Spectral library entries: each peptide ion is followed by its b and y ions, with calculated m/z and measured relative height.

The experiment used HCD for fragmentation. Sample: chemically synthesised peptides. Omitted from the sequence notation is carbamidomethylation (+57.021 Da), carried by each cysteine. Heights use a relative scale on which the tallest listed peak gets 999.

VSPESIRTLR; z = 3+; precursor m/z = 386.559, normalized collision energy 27
175.12 50 y1
187.11 110 b2
373.24 110 y6^2
437.76 150 y7^2
486.29 999 y8^2
529.80 400 y9^2

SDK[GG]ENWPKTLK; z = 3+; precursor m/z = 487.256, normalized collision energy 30
147.11 460 y1
203.07 240 b2
260.20 90 y2
293.70 230 y5^2
361.24 200 y3
386.74 130 y6^2
443.76 100 y7^2
445.20 120 b3
489.34 100 y4
508.28 350 y8^2
574.25 90 b4
586.39 999 y5
629.35 430 y9^2
686.86 220 y10^2
688.29 100 b5
772.47 140 y6
874.37 60 b6
886.51 80 y7
1015.56 80 y8

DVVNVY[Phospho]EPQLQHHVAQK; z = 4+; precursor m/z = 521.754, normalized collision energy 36
147.11 280 y1
215.10 649 b2
275.17 130 y2
291.67 20 y5^2
314.17 90 b3
346.21 300 y3
360.20 40 y6^2
395.89 100 y10^3
445.28 170 y4
480.77 100 y8^2
527.28 40 b5
544.80 60 y9^2
552.93 50 y13^3
582.34 300 y5
593.33 999 y10^2
657.85 60 y11^2
719.39 250 y6
779.36 180 y12^2
828.90 90 y13^2
847.45 140 y7
960.54 180 y8
1185.65 130 y10